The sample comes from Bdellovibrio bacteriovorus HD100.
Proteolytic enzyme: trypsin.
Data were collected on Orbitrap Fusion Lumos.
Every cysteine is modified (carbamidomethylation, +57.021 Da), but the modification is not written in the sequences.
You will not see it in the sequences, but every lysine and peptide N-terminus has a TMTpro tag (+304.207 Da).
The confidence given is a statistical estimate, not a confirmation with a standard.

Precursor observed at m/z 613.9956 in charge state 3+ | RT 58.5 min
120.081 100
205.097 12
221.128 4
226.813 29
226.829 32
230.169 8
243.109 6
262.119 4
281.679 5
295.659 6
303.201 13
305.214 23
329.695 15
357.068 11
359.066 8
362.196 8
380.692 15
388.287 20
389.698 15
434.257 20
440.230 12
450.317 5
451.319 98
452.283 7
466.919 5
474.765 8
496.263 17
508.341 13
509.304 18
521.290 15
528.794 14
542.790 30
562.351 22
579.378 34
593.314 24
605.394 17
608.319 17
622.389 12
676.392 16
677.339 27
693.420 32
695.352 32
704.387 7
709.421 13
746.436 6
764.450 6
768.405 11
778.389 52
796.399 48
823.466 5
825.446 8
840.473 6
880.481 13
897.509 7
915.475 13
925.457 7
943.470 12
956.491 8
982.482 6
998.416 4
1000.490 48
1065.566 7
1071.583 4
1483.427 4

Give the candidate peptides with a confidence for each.
- ESSSTFGFNQK, 99%

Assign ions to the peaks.
120.081 (immonium F); 205.097 (internal FG); 243.109 (internal NQ); 262.119 (internal FN); 281.679 (y2-NH3++); 305.214 (tag ion); 434.257 (b1); 451.319 (y1); 521.290 (b2); 562.351 (y2-NH3); 579.378 (y2); 608.319 (b3); 676.392 (y3-NH3); 677.339 (b4-H2O); 693.420 (y3); 695.352 (b4); 768.405 (a5); 778.389 (b5-H2O); 796.399 (b5); 823.466 (y4-NH3); 880.481 (y5-NH3); 897.509 (y5); 915.475 (a6); 925.457 (b6-H2O); 943.470 (b6); 982.482 (b7-H2O); 1000.490 (b7)
Likely also present: FGISMDECPPSHR/3 at m/z 612.96, with 496.263 (y4); 509.304 (b2); 593.314 (y5); 622.389 (b3); 709.421 (b4)